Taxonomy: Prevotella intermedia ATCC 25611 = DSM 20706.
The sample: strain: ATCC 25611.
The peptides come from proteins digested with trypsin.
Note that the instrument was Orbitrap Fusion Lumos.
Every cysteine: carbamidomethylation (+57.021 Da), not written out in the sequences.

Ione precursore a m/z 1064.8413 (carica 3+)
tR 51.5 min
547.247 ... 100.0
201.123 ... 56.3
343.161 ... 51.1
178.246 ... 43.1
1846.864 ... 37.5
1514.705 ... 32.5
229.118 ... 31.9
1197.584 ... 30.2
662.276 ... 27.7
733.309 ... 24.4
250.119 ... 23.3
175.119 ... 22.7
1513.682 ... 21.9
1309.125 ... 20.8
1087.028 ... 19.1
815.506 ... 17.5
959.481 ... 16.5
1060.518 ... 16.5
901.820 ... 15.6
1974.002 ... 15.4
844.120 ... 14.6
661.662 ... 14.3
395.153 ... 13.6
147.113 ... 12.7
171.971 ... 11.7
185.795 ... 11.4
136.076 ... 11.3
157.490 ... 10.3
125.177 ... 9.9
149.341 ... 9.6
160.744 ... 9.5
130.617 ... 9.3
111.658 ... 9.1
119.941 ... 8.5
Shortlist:
  DLNYANGTGLINVYAVSDDHTLLAN(deam)GAEDR | 90%
Chemical formula: C136H210N38O51; Precursor mass error: +0.4 ppm; Explained intensity: 50%; Bonds covered: 9 of 29; Source protein: Por secretion system protein (CLI71_08115, A0A2A6EF27); Organism: Prevotella intermedia; Neutral mass: 3191.502 Da
Fragment ions: 136.076 = imm. Y, 175.119 = y1, 201.123 = a2, 229.118 = b2, 343.161 = b3, 547.247 = y5, 662.276 = y6, 733.309 = y7, 959.481 = y9, 1060.518 = y10, 1197.584 = y11